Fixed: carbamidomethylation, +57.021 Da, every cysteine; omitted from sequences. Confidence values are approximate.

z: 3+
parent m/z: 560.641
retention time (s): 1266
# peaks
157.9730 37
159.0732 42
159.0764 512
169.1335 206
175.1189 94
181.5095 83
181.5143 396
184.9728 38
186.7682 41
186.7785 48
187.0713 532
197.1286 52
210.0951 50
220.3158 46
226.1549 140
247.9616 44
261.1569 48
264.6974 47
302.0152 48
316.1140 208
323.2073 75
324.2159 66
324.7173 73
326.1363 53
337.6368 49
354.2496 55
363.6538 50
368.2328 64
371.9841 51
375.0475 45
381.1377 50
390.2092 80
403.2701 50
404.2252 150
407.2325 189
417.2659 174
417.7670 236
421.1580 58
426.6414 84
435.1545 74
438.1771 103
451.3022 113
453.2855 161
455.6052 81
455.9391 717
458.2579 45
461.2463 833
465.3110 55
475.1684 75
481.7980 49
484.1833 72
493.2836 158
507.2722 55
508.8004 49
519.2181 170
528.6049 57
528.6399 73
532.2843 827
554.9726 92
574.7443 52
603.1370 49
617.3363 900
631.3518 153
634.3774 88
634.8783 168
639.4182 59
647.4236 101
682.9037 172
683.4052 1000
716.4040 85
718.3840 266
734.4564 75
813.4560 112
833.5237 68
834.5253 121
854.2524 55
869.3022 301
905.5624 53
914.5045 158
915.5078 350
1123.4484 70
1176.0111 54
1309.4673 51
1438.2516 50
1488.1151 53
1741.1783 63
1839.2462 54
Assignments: 159.08 (a2) | 175.12 (y1) | 187.07 (b2) | 316.11 (b3) | 323.21 (int(PPK)) | 354.25 (int(PKK)) | 404.23 (y4) | 451.30 (int(PPKK)) | 455.61 (y14+++) | 461.25 (y5) | 532.28 (y6) | 631.35 (y7) | 634.38 (y13++) | 647.42 (int(PPKKPV)) | 682.90 (y14++) | 718.38 (y8) | 914.50 (y10)
Top candidate: DAEPPKKPVSVAGSAAR (almost certain)
Modified residues: none; Formula: C72H122N22O24; Monoisotopic mass: 1678.9002 Da; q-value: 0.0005; Source protein: Uncharacterized protein (CHLRE_11g468850v5, A0A2K3D882); Residues: 73-89; Taxon: Chlamydomonas reinhardtii; Observed mass: 1678.901 Da

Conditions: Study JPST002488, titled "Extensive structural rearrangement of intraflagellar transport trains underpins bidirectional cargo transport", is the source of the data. Sample organism: Chlamydomonas reinhardtii. Protease used: trypsin. The instrument in this experiment was Orbitrap Eclipse.